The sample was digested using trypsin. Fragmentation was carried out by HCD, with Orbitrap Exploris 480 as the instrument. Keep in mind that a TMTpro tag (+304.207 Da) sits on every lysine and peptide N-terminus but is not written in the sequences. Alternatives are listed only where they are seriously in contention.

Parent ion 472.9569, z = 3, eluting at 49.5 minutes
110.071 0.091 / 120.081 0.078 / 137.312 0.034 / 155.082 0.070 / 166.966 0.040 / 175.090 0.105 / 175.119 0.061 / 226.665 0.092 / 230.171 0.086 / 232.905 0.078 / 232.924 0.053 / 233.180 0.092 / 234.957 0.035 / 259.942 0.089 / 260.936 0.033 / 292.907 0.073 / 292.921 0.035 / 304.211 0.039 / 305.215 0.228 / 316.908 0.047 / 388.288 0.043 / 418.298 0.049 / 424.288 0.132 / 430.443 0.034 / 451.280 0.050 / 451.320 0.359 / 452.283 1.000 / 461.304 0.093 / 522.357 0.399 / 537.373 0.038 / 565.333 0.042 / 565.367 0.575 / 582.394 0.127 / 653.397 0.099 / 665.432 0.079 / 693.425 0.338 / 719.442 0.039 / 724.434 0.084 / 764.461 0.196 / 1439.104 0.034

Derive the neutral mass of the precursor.
Neutral mass: 1415.849 Da; formula: (m/z − 1.00728) × 3.

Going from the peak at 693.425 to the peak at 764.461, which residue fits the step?
For a gap of 71.036, the match is alanine (A), with residue mass 71.037.

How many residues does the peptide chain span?
Length: 7 residues.

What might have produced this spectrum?
FLQAMAK 99%

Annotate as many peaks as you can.
120.08	imm F
305.22	cleaved tag
424.29	a1
451.32	y1
452.28	b1
522.36	y2
537.37	a2
565.37	b2
653.40	y3
665.43	a3
693.43	b3
724.43	y4
764.46	b4

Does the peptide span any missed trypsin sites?
Missed cleavages: none.